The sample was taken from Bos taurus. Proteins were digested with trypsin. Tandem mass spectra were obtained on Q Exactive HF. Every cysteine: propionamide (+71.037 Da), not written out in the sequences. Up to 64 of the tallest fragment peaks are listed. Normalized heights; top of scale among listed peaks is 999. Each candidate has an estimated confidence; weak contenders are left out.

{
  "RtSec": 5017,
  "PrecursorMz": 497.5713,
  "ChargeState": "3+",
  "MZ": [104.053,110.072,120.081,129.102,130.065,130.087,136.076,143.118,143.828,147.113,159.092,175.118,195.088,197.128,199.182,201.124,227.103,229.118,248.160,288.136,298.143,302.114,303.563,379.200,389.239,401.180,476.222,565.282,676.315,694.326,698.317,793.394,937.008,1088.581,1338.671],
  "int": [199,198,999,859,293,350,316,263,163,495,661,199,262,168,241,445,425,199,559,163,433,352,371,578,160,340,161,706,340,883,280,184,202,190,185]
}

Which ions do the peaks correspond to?
104.053 imm M; 129.102 y(1)-H2O; 130.087 y(1)-NH3; 147.113 y(1); 159.092 imm W; 197.128 internal-VP; 201.124 internal-VE-CO; 227.103 internal-PE; 229.118 internal-VE; 248.160 y(2); 298.143 internal-PEA; 302.114 b(2); 379.200 y(3); 401.180 b(3); 565.282 y(4); 676.315 y(5)-H2O; 694.326 y(5); 698.317 b(6); 793.394 y(6)

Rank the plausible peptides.
WDVPEAVEWMTK (confidence 0.99)

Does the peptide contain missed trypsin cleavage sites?
No site was missed.

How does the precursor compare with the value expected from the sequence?
The error is +0.6 ppm relative to the theoretical m/z of 497.5710.